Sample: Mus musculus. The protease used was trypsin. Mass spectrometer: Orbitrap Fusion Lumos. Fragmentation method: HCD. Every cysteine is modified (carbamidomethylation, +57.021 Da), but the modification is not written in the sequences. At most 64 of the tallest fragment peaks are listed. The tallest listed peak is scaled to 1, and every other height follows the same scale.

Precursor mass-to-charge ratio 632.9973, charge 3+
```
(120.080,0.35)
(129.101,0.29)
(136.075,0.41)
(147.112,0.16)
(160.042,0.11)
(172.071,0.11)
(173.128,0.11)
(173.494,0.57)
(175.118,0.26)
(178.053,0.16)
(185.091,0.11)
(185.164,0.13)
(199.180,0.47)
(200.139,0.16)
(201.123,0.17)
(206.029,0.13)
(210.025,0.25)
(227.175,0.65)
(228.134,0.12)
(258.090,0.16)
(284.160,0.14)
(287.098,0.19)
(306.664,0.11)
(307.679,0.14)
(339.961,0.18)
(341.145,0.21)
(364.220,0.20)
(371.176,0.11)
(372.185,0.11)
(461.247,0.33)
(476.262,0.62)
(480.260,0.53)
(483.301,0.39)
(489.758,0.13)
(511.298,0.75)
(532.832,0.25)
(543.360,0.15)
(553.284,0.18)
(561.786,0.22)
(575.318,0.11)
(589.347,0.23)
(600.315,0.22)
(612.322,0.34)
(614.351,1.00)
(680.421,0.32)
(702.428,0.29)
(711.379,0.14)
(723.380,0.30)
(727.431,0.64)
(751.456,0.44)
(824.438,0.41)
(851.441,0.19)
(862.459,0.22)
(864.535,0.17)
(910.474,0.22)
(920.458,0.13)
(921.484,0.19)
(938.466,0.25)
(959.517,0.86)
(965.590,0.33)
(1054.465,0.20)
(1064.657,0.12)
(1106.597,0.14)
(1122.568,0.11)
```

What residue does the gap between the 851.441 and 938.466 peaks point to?
Difference 87.025, in line with serine (S) (residue mass 87.032).

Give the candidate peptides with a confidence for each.
SRPAVPDQSPCLLPGFR (prob. 99%)

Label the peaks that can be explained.
* 120.08 = imm. F
* 175.12 = y1
* 341.15 = PDQ internal
* 371.18 = PCL internal
* 476.26 = y4
* 480.26 = y8(2+)
* 483.30 = a5
* 511.30 = b5
* 589.35 = y5
* 702.43 = y6
* 723.38 = b7
* 851.44 = b8
* 862.46 = y7
* 910.47 = a9
* 920.46 = b9-H2O
* 938.47 = b9
* 959.52 = y8

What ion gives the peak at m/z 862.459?
It is y7 at m/z 862.459: the last 7 residues (CLLPGFR), charge 1+.